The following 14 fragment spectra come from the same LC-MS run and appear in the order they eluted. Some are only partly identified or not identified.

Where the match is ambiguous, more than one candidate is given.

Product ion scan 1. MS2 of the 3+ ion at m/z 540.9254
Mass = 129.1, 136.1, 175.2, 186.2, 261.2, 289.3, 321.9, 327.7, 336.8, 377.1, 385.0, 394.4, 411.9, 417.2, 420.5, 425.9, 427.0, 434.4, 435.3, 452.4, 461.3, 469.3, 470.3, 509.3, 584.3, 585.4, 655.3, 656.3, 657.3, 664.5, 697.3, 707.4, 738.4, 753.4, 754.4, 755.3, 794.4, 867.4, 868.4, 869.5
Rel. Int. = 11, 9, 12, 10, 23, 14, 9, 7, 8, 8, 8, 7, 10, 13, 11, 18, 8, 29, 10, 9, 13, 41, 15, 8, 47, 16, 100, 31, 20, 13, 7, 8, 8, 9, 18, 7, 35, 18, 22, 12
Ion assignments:
- 136.1: Y immonium
- 175.2: y1
- 385.0: b10(3+)
- 434.4: b7(2+)
- 469.3: y3
- 470.3: y3 M+1
- 584.3: y4
- 585.4: y4 M+1
- 655.3: y5
- 656.3: y5 M+1
- 753.4: b6
- 754.4: y6
- 755.3: y6 M+1
- 867.4: b7
- 868.4: y7
- 869.5: y7 M+1
Sequence: (ac)-KHIM(ox)GQNVADYMR (confidence 25%) / K(ac)HIM(ox)GQNVADYMR (confidence 10%) / other (confidence 65%)
The fragments leave the site open.

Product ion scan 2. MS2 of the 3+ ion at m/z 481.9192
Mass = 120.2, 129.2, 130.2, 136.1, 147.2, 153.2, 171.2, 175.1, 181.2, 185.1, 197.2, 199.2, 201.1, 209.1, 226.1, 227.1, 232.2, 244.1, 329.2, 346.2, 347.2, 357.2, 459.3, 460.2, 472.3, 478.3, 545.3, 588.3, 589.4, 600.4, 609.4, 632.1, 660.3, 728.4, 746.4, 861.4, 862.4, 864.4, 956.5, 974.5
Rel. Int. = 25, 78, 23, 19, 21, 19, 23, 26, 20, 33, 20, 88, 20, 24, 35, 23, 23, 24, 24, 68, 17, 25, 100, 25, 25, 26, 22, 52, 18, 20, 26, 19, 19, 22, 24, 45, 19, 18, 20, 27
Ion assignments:
- 175.1: y1
- 199.2: a2
- 209.1: b2-H2O
- 232.2: y2
- 329.2: y3-NH3
- 346.2: y3
- 459.3: y4
- 460.2: y4 M+1
- 588.3: y5
- 589.4: y5 M+1
- 600.4: y11-H2O(2+)
- 609.4: y11(2+)
- 728.4: y7-H2O
- 746.4: y7
- 861.4: y8
- 862.4: y8 M+1
- 974.5: y9
Sequence: (ac)-ALDKLDGTEINGR (confidence 85%) / other (confidence 15%)

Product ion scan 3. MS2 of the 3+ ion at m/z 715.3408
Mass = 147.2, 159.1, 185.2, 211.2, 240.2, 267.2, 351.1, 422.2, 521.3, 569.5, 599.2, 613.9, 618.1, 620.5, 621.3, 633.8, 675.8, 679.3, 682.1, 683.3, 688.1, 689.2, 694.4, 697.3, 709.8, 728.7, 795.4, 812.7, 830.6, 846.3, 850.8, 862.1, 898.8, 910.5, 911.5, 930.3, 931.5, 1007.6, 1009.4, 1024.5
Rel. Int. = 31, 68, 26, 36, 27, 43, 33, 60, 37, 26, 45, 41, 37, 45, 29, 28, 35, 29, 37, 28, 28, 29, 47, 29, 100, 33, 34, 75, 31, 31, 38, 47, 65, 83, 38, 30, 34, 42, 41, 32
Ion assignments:
- 147.2: y1
- 351.1: y3
- 422.2: b3
- 521.3: b4
- 569.5: y10(2+)
- 618.1: b10(2+)
- 620.5: b5
- 633.8: y11(2+)
- 675.8: b11(2+)
- 682.1: y6
- 689.2: y12-H2O(2+)
- 795.4: y7
- 812.7: y14(2+)
- 862.1: y15(2+)
- 910.5: y8
- 911.5: y8 M+1
- 930.3: y16(2+)
- 1007.6: b8
- 1009.4: y9
Sequence: (ac)-LEHVVEEEKVDISEDGM(ox)K (confidence 80%) / other (confidence 20%)

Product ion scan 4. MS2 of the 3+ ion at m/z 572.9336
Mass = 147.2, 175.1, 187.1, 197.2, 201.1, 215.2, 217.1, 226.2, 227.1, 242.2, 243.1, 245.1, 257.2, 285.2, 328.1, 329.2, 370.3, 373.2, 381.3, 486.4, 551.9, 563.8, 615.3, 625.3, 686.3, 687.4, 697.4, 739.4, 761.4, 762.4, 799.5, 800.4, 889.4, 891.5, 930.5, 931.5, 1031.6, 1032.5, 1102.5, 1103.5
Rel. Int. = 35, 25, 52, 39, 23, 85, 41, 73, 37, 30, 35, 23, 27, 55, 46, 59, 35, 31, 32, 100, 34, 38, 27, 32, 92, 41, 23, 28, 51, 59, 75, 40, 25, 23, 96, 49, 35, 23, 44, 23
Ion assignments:
- 147.2: y1
- 215.2: a2
- 243.1: b2
- 551.9: y9(2+)
- 615.3: b5
- 625.3: y10(2+)
- 762.4: y6
- 891.5: y7
- 1102.5: y9
- 1103.5: y9 M+1
Sequence: (ac)-LSPQFPNEEDSFHK (confidence 35%) / other (confidence 65%)

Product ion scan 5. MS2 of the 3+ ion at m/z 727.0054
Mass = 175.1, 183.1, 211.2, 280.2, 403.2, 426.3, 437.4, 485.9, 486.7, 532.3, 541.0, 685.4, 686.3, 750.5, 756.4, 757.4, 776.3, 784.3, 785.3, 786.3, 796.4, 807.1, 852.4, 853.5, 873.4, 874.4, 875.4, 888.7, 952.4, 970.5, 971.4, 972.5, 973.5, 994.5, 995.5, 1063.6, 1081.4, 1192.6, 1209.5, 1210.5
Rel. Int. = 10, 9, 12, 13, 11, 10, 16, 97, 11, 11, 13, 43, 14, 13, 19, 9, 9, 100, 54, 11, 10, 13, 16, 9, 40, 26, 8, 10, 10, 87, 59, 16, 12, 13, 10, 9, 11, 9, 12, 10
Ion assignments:
- 175.1: y1
- 403.2: b4 or y3
- 437.4: y7(2+)
- 485.9: y8(2+)
- 532.3: y4
- 685.4: b7
- 686.3: b7 M+1
- 776.3: y6
- 784.3: b8
- 785.3: b8 M+1
- 873.4: y7
- 874.4: y7 M+1
- 952.4: y8-H2O
- 970.5: y8
- 971.4: y8 M+1
- 994.5: b10
- 1081.4: b11 or y9-NH3
- 1192.6: b12-NH3
- 1209.5: b12
- 1210.5: b12 M+1
Sequence: GGEHGPQVPLSQPPEDELDR + a sodium ion in place of a proton (+21.982 Da) (site open) (confidence 90%)
Protein match: Thyroid receptor-interacting protein 6 (TRIP6, Q15654)

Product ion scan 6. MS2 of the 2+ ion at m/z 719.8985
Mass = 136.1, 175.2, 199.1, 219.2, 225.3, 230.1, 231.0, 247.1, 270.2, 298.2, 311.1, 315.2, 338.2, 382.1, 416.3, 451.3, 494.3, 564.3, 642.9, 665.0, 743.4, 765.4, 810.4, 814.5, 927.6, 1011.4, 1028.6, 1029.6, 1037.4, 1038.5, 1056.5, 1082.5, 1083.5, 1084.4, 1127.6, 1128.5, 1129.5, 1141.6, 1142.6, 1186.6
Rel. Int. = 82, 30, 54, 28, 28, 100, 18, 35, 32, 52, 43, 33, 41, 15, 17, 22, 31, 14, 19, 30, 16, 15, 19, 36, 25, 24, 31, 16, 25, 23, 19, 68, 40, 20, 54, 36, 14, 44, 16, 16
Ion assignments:
- 199.1: b2
- 270.2: a3
- 298.2: b3
- 315.2: y3
- 416.3: y4
- 494.3: b5-H2O
- 743.4: y7
- 810.4: b8
- 814.5: y8
- 927.6: y9
- 1028.6: y10
- 1029.6: y10 M+1
- 1141.6: y11
- 1142.6: y11 M+1
Sequence: (+26)-DGVLTLANNVTPAK (confidence 80%) / other (confidence 20%)

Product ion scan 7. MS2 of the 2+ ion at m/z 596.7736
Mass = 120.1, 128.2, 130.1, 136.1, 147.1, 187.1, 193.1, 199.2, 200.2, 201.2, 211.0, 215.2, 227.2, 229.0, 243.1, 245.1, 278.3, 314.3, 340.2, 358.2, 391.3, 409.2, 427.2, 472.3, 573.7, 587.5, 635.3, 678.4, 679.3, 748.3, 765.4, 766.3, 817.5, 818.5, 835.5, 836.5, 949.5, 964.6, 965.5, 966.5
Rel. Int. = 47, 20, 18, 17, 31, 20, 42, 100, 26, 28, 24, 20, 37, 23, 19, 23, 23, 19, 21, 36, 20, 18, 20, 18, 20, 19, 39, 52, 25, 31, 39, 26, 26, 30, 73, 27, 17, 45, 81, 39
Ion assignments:
- 130.1: y1-NH3
- 147.1: y1
- 201.2: a2
- 211.0: b2-H2O
- 229.0: b2
- 278.3: y2
- 340.2: b3-H2O
- 358.2: b3
- 391.3: y3
- 427.2: b4-H2O
- 635.3: y5
- 748.3: y6
- 817.5: y7-H2O
- 835.5: y7
- 836.5: y7 M+1
- 964.6: y8
Sequence: (ac)-EGESLEDLMK (confidence 70%) / other (confidence 30%)

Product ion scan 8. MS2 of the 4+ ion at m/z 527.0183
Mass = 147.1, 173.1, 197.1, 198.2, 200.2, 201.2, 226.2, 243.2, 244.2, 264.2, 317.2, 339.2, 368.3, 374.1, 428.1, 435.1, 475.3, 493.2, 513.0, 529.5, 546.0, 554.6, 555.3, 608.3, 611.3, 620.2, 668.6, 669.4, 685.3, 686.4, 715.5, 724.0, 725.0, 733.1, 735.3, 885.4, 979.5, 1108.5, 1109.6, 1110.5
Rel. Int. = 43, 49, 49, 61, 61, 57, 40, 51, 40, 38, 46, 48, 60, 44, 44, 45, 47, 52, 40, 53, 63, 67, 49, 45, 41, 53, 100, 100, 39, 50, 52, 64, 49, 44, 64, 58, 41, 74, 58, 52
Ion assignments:
- 147.1: y1
- 317.2: y3
- 611.3: y10(2+)
- 668.6: y11(2+)
- 733.1: y12(2+)
- 735.3: y6
- 979.5: y8
- 1108.5: y9
- 1109.6: y9 M+1
Sequence: (ac)-KAGTQIENIEEDFRDGLK (confidence 80%) / other (confidence 20%)

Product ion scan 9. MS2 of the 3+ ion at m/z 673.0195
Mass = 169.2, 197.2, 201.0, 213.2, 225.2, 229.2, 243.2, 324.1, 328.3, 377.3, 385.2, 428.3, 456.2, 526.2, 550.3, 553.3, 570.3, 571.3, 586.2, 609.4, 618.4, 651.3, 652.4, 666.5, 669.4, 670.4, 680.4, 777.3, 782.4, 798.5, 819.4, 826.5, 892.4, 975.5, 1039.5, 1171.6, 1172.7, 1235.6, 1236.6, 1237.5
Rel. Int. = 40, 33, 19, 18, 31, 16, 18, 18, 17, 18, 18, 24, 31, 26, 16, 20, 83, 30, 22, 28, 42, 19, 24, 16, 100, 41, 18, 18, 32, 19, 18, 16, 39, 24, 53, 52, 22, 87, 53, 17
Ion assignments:
- 243.2: b2
- 324.1: b3-H2O
- 385.2: y3-H2O
- 428.3: a4
- 456.2: b4
- 550.3: y4
- 553.3: b5-NH3
- 570.3: b5
- 571.3: b5 M+1
- 609.4: y10-H2O(2+)
- 618.4: y10(2+)
- 651.3: b6-H2O
- 652.4: b6-NH3
- 669.4: b6
- 670.4: b6 M+1
- 777.3: y6
- 782.4: b7
- 892.4: y7
- 1039.5: y8
- 1235.6: y10
- 1236.6: y10 M+1
Sequence: (ac)-ISVNNVLPVFDNLM(ox)QQK (confidence 75%) / other (confidence 25%)

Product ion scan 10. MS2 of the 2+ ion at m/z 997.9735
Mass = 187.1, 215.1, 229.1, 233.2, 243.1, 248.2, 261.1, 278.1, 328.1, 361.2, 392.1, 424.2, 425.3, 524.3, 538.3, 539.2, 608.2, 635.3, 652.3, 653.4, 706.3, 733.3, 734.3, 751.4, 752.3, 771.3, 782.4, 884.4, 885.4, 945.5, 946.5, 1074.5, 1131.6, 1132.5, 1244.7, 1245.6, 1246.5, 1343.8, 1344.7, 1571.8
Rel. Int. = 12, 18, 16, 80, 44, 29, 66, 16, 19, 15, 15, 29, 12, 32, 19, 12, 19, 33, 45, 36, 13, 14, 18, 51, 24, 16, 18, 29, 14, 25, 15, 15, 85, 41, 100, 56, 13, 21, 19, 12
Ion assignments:
- 233.2: a2
- 243.1: b2-H2O
- 248.2: y2
- 261.1: b2
- 361.2: y3
- 424.2: b3
- 524.3: y4
- 538.3: b4
- 635.3: b5-NH3
- 652.3: b5
- 653.4: y5
- 733.3: b6-H2O
- 734.3: b6-NH3
- 751.4: b6
- 752.3: b6 M+1
- 782.4: y6
- 945.5: y7
- 946.5: y7 M+1
- 1074.5: y8
- 1131.6: y9
- 1132.5: y9 M+1
- 1244.7: y10
- 1245.6: y10 M+1
- 1343.8: y11
- 1344.7: y11 M+1
- 1571.8: y13
Sequence: (ac)-AFYNNVLGEYEEYITK (confidence 85%) / other (confidence 15%)

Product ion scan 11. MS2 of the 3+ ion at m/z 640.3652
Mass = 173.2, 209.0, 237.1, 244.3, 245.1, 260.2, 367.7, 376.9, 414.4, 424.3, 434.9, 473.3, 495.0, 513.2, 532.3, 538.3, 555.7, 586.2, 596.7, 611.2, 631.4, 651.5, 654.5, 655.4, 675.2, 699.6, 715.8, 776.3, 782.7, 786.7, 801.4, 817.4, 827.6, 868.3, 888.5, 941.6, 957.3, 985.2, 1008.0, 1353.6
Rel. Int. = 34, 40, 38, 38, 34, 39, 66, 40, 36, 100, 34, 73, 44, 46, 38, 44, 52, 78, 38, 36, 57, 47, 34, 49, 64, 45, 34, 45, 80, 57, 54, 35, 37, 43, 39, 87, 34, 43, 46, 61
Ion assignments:
- 376.9: b6(2+)
- 473.3: y4
- 538.3: b4
- 586.2: y5
- 611.2: b10(2+)
- 651.5: b5
- 699.6: y6
- 827.6: y7
- 941.6: y8
Sequence: (ac)-RDSHLTLLNQLLQGLR (confidence 65%) / other (confidence 35%)

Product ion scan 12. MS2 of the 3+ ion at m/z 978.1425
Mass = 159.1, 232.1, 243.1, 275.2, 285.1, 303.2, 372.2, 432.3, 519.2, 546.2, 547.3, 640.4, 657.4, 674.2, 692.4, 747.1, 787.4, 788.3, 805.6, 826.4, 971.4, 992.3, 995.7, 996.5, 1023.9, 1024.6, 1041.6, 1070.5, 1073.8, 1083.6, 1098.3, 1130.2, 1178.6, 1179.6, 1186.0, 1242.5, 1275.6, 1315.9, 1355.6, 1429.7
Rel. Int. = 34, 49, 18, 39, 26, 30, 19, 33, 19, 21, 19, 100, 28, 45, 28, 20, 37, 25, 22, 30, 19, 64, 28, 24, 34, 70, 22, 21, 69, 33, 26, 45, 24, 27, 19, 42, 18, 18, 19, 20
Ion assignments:
- 232.1: y2
- 275.2: a2
- 285.1: b2-H2O
- 303.2: b2
- 432.3: b3
- 519.2: y5
- 546.2: b4
- 657.4: b5-NH3
- 674.2: b5
- 747.1: y14(2+)
- 787.4: b6
- 971.4: y9
- 995.7: y19(2+)
- 1023.9: y20(2+)
- 1070.5: y10
- 1073.8: y21(2+)
- 1130.2: y22(2+)
- 1179.6: b21(2+)
- 1242.5: y12
- 1315.9: y25(2+)
- 1355.6: y13
Sequence: (ac)-LFENQLVGPESIAHIGDVM(ox)FTGTADGR (confidence 85%) / other (confidence 15%)
Protein match: Adipocyte plasma membrane-associated protein (APMAP, Q9HDC9)

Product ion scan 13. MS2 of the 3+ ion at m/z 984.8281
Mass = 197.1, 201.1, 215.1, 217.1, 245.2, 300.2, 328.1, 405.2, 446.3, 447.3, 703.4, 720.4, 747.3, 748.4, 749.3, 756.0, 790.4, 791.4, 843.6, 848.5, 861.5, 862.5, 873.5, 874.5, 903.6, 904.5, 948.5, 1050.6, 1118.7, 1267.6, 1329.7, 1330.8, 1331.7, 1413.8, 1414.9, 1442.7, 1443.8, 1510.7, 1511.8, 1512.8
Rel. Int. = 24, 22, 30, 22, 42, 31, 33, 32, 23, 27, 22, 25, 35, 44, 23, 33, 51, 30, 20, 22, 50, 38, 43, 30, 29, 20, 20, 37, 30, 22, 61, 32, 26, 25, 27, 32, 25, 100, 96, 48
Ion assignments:
- 197.1: b2-H2O
- 215.1: b2
- 300.2: a3
- 328.1: b3
- 446.3: y4
- 703.4: y6
- 720.4: a7
- 748.4: b7
- 749.3: b7 M+1
- 756.0: y13(2+)
- 790.4: y7
- 791.4: y7 M+1
- 861.5: b8
- 903.6: y8
- 904.5: y8 M+1
- 1050.6: y9
- 1329.7: b13
- 1330.8: b13 M+1
- 1413.8: y12
- 1442.7: b14
- 1443.8: b14 M+1
- 1510.7: y13
- 1511.8: y13 M+1
Sequence: (ac)-DGIEPGHIPGTVNIPFTDFLSQEGLEK (confidence 60%) / other (confidence 40%)

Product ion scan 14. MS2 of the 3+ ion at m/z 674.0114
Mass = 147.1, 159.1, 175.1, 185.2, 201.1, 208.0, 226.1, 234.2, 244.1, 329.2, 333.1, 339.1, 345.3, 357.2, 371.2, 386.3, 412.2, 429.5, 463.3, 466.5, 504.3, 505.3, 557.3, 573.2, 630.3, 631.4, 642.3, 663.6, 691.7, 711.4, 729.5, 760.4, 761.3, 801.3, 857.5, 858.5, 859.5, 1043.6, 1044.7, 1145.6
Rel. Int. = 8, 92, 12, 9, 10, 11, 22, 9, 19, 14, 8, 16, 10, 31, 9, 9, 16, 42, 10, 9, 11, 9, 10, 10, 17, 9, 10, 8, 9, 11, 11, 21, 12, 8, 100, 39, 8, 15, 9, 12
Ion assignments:
- 147.1: y1
- 159.1: W immonium
- 226.1: b2-H2O
- 234.2: y2
- 244.1: b2
- 329.2: a3
- 339.1: b3-H2O
- 357.2: b3
- 429.5: y7(2+)
- 504.3: b4
- 557.3: y5-NH3
- 573.2: y9(2+) or b10-H2O(2+)
- 630.3: b6-H2O
- 631.4: b6-H2O M+1
- 729.5: b7-H2O
- 760.4: y6
- 761.3: y6 M+1
- 857.5: y7
- 858.5: y7 M+1
- 1043.6: y8
- 1044.7: y8 M+1
Sequence: (ac)-NSLFGSVETWPWQVLSK (confidence 85%) / other (confidence 15%)
Protein match: Heme-binding protein 1 (HEBP1, Q9NRV9)

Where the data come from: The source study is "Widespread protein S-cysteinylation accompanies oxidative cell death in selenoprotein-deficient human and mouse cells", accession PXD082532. The study's record names Homo sapiens and Mus musculus. Experimental condition: extract: in-gel tryptic digest. The proteins had been digested by trypsin. MS2 spectra: HCD, acquired on Orbitrap Fusion Lumos. Fragments were measured at unit resolution, so match them within 0.5 m/z.